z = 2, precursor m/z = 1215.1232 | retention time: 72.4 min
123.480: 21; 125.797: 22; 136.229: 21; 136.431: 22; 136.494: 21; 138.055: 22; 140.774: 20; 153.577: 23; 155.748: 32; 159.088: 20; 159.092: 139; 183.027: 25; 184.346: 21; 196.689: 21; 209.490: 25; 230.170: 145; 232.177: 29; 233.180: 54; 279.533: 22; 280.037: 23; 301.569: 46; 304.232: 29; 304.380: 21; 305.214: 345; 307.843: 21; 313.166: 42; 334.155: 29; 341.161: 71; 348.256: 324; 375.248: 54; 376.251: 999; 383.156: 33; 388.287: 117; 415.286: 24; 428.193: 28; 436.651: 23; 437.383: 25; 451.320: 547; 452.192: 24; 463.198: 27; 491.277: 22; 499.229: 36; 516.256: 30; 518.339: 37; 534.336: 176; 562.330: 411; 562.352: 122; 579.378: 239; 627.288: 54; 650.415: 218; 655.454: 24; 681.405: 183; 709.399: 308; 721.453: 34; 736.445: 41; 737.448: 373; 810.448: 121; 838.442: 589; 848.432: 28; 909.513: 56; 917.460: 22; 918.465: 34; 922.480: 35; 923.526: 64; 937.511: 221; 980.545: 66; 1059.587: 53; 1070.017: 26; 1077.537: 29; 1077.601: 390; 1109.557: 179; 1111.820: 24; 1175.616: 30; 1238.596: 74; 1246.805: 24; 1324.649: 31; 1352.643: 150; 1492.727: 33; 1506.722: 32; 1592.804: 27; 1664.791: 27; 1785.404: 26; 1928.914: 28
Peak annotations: 451.320 = y_1 | 579.378 = y_2 | 650.415 = y_3 | 737.448 = y_4 | 923.526 = y_5 | 980.545 = y_6 | 1077.601 = y_7 | 1492.727 = y_11 | 376.251 = b_1 | 562.330 = b_2 | 709.399 = b_3 | 838.442 = b_4 | 937.511 = b_5 | 1109.557 = b_7 | 1238.596 = b_8 | 1352.643 = b_9 | 1506.722 = b_11 | 562.352 = y_2-NH3 | 1059.587 = y_7-H2O | 348.256 = a_1 | 534.336 = a_2 | 681.405 = a_3 | 810.448 = a_4 | 909.513 = a_5 | 1324.649 = a_9 | 334.155 = int(WF) | 341.161 = int(PGW) | 428.193 = int(PGWS) | 463.198 = int(WFE) | 499.229 = int(PGWSA) | 627.288 = int(PGWSAQ) | 159.092 = imm. W | 305.214 = intact tag
Proposed peptides:
1) (+304.21)-AWFEVGDENPGWSAQK(+304.21): 99%
Theoretical neutral mass: 2428.2309 Da
Precursor error: +0.4 ppm
Stretches of unproven order: G6-D7

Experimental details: The sample derives from Rattus norvegicus. Experimental condition: material: whole brain. Digestion: trypsin. Which instrument and fragmentation? Orbitrap Fusion and HCD.